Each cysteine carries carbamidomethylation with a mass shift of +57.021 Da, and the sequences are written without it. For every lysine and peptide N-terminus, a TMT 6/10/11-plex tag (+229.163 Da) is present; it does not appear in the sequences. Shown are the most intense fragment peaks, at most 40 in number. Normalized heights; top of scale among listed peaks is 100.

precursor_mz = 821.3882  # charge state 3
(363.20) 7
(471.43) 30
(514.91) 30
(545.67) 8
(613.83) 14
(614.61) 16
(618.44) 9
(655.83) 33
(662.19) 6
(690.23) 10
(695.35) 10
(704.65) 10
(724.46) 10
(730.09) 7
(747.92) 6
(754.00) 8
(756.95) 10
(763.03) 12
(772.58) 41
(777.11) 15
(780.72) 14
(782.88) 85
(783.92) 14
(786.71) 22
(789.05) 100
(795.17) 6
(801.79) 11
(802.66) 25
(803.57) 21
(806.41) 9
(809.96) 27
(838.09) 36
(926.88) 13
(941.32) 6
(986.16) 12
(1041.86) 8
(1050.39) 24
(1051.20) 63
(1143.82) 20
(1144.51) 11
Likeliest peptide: KPASVSPTT(ph)PTS(ph)PTEGEAS
Posterior probability: 0.60
Other candidates: KPASVS(ph)PTTPTS(ph)PTEGEAS [0.10]; KPASVSPTT(ph)PT(ph)SPTEGEAS [0.05]; KPASVS(ph)PTT(ph)PTSPTEGEAS [0.05]
Identified fragments, assuming the first:
363.20 → y4
471.43 → b5++
514.91 → b6++
613.83 → b8++
655.83 → b9-H3PO4++
690.23 → y7
695.35 → b9-H2O++
704.65 → b9++
789.05 → prec-H3PO4+++
838.09 → b12-H3PO4++
986.16 → b14++
1050.39 → b15++
1143.82 → b17++

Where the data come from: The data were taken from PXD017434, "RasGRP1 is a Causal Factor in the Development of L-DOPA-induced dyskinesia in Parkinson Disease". Species of origin: Mus musculus. Sample details: material: striatum; treatment: L-DOPA; extract: phosphopeptide enrichment (Fe-NTA). Digested with trypsin. Spectra were recorded on Orbitrap Fusion using CID fragmentation. The fragment scans are low resolution (about ±0.5 m/z).